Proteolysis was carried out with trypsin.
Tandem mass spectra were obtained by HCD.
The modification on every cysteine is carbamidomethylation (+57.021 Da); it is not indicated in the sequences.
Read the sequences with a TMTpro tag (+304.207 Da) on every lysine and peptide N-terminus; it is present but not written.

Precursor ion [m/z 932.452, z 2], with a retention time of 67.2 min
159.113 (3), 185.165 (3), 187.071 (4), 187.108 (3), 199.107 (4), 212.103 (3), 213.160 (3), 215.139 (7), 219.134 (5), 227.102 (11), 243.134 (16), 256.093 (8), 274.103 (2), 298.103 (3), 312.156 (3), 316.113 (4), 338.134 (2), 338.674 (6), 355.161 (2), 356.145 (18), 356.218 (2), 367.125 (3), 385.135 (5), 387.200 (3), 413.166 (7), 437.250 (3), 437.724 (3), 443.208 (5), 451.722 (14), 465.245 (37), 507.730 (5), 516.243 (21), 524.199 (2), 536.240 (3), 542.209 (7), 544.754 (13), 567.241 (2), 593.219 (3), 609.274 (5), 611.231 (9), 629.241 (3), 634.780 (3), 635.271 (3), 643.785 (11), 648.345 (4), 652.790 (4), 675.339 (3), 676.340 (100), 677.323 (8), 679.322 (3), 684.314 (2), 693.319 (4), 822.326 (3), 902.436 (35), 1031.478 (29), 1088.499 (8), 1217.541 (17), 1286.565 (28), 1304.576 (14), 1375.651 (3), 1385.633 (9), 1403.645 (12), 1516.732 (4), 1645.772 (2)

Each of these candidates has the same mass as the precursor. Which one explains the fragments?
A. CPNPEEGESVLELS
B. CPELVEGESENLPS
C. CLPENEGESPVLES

It is A, CPNPEEGESVLELS. Count the b and y ions that match: 11 for A, 1 for B and 3 for C.

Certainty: 99%
Peaks accounted for:
internal SV-CO: 159.113
internal VL-CO: 185.165
internal EG: 187.071
internal SV: 187.108
internal PE-CO: 199.107
internal PN: 212.103
internal VL: 213.160
internal LE-CO: 215.139
y2: 219.134
internal PE: 227.102
internal LE: 243.134
internal GES-H2O: 256.093
internal GES: 274.103
internal EEG-H2O: 298.103
internal EEG: 316.113
internal PEE-H2O: 338.134
internal PEE: 356.145
internal LEL: 356.218
internal PEEG: 413.166
a1: 437.250
b1: 465.245
internal PEEGE: 542.209
internal PNPEE: 567.241
internal PEEGES: 629.241
a3: 648.345
b3: 676.340
b5: 902.436
b6: 1031.478
b7: 1088.499
b8: 1217.541
b9-H2O: 1286.565
b9: 1304.576
a10: 1375.651
b10-H2O: 1385.633
b10: 1403.645
b11: 1516.732
b12: 1645.772